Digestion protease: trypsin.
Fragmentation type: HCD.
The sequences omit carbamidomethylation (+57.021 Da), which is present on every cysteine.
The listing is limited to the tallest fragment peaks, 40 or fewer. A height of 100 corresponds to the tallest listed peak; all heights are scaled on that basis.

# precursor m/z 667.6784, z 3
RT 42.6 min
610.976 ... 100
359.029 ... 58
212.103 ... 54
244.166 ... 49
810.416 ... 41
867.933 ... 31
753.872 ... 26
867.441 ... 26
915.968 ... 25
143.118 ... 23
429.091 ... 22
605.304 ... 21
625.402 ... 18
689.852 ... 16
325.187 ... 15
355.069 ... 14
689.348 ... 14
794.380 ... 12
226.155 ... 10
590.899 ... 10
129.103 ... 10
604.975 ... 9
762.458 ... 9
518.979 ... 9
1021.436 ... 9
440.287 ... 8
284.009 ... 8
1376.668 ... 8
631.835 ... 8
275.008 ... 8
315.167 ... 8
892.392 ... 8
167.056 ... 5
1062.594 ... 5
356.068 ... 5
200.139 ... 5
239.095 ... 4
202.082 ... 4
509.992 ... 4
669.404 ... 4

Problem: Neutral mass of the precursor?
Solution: (m/z − 1.00728) × 3 = 2000.013 Da.

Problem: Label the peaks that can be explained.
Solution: y16^3 610.98 | y2 244.17 | y14^2 810.42 | y13^2 753.87 | y15^2 867.44 | y16^2 915.97 | a2 143.12 | y6 625.40 | y12^2 13C 689.85 | internal-IPN 325.19 | y12^2 689.35 | y2-H2O 226.16 | y1-H2O 129.10 | y7 762.46 | y4 440.29 | y11^2 631.84 | y9 1062.59

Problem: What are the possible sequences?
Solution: GIPNIEDAENWHGKPVPK
Confidence: near certain, 99%
Could also be: none found